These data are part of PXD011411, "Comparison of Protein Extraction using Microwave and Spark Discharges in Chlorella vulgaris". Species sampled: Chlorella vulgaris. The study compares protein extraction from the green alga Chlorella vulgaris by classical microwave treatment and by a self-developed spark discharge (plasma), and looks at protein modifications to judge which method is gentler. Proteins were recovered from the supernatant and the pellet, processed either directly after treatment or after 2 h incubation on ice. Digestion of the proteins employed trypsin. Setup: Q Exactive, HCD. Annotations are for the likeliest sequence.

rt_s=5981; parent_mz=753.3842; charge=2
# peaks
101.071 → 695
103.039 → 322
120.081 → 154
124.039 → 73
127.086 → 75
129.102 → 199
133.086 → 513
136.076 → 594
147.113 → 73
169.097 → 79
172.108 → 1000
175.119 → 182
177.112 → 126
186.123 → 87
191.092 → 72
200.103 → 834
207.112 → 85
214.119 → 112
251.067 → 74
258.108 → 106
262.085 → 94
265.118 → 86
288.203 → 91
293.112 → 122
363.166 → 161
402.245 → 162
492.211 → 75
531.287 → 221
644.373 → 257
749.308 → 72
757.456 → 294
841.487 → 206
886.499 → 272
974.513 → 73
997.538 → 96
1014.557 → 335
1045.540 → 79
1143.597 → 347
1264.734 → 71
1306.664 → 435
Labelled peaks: 175.119 = y1 | 288.203 = y2 | 402.245 = y3 | 531.287 = y4 | 644.373 = y5 | 757.456 = y6 | 886.499 = y7 | 1014.557 = y8 | 1143.597 = y9 | 1306.664 = y10 | 200.103 = b2 | 363.166 = b3 | 492.211 = b4 | 749.308 = b6 | 997.538 = y8-NH3 | 101.071 = a1 | 172.108 = a2 | 258.108 = internal EQ | 265.118 = internal YE-CO | 293.112 = internal YE | 136.076 = imm Y
Matches:
1) (+57.02)-AAYEQELLENLR	70%
Observed mass: 1504.754 Da